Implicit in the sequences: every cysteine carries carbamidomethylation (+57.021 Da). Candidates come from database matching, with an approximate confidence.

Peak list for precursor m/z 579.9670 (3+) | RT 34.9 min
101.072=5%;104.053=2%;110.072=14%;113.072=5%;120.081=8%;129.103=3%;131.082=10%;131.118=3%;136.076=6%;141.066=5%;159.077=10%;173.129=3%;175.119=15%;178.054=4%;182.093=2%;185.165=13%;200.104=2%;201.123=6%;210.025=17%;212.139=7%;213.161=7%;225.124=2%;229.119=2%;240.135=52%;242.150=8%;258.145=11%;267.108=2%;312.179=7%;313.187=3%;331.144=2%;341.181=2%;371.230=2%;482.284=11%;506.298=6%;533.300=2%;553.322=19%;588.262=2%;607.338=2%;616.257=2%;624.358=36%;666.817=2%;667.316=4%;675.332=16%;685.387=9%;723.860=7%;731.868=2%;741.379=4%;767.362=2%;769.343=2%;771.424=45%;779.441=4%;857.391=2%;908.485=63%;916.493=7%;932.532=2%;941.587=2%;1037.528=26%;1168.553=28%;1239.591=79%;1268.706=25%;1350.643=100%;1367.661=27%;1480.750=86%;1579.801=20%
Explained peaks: 175.119 is y1, 312.179 is y2, 482.284 is y4, 553.322 is y5, 624.358 is y6, 771.424 is y7, 908.485 is y8, 1037.528 is y9, 1367.661 is y12, 1480.750 is y13, 159.077 is b2, 258.145 is b3, 371.230 is b4, 607.338 is y6-NH3, 1350.643 is y12-NH3, 675.332 is y12-H2O 2+, 731.868 is y13-H2O 2+, 141.066 is b2-H2O, 240.135 is b3-H2O, 131.082 is a2, 173.129 is int. TV-CO, 185.165 is int. VL-CO, 200.104 is int. QA, 201.123 is int. TV, 213.161 is int. VL, 242.150 is int. LQ, 267.108 is int. EH, 313.187 is int. LQA, 331.144 is int. QAM, 101.072 is imm. Q, 104.053 is imm. M, 110.072 is imm. H, 120.081 is imm. F
Likeliest peptide: GTVLQAMEHFAAGLHR
Probability correct: 99%
Molecular formula: C76H120N24O21S | Mass error: +0.6 ppm | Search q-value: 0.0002 | Neutral mass: 1736.879 Da | Residues whose order the peaks leave open: G1-T2, Q5-M7, G13-L14

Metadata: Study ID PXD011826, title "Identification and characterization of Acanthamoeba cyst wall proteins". Sample from Acanthamoeba castellanii str. Neff. The sample: strain: Neff; material: purified mature cyst walls. The proteins were cleaved with trypsin.